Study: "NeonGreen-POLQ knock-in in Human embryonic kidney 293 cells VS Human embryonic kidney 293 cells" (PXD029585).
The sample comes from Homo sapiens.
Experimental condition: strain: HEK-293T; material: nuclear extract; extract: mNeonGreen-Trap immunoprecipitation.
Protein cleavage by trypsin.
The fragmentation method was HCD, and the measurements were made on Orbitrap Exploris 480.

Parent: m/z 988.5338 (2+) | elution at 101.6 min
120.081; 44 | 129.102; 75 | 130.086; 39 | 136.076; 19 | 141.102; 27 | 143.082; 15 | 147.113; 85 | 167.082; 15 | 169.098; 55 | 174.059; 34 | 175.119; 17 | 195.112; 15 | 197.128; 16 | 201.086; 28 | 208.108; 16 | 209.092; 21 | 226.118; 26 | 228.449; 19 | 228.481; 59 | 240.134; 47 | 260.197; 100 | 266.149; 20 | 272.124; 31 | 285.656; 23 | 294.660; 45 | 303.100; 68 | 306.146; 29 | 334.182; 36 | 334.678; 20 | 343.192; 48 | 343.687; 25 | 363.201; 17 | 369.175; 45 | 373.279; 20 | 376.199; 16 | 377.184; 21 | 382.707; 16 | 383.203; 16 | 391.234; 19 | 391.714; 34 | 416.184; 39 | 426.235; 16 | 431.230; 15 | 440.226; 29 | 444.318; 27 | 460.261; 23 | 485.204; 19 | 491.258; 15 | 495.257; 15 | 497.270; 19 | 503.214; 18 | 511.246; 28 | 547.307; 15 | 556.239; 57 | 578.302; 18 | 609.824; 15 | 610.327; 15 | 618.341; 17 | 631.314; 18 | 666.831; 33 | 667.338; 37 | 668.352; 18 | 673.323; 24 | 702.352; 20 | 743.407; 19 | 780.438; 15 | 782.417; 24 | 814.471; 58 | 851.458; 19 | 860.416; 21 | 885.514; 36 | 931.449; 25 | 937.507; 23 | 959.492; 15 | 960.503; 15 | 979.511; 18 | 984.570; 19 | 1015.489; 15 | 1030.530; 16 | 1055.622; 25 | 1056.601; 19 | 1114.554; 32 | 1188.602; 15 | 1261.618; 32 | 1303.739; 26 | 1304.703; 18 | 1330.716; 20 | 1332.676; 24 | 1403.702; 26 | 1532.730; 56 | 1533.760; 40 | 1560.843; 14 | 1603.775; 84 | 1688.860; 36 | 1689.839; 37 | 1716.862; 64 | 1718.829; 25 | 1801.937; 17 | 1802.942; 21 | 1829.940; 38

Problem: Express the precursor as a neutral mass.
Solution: 1975.053 Da = 2 × (m/z − 1.00728).

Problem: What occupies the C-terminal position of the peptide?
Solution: Lysine, symbol K.

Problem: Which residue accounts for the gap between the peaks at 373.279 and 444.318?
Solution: The step is 71.039; alanine (A) has residue mass 71.037 and matches it.

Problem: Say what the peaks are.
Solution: y2 = 260.197 | y1 = 147.113 | b15 = 1603.775 | y1-18 = 129.102 | b2 = 303.100 | b16 = 1716.862 | b5-18 = 556.239 | b14 = 1532.730 | immonium F = 120.081 | y1-17 = 130.086 | b3 = 416.184 | b17 = 1829.940 | b12^2+ isotope = 667.338 | a16 = 1688.860 | b1 = 174.059 | b12^2+ = 666.831 | b11 = 1261.618 | b10 = 1114.554 | AAE internal = 272.124 | y4 = 444.318 | y12 = 1303.739 | b13 = 1403.702 | b12 = 1332.676 | b6 = 673.323 | a17 isotope = 1802.942 | b13^2+ = 702.352 | y3 = 373.279 | b4-18 = 485.204 | b4 = 503.214 | b11^2+ = 631.314 | parent-18^2+ = 979.511 | a17 = 1801.937 | b9 = 1015.489

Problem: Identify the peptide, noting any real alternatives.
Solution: [Acetyl]-MELSAVGERVFAAEALLK
Est. probability: 0.99

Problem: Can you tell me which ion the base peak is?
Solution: Ion: y2. m/z: 260.197. Corresponds to the last 2 residues (LK), charge 1+.

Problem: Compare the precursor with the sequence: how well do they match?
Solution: The calculated value is m/z 988.5297, and the resulting error is +4.1 ppm.

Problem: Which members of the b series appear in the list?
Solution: b1, b2, b3, b4, b6, b9, b10, b11, b12, b13, b14, b15, b16 and b17.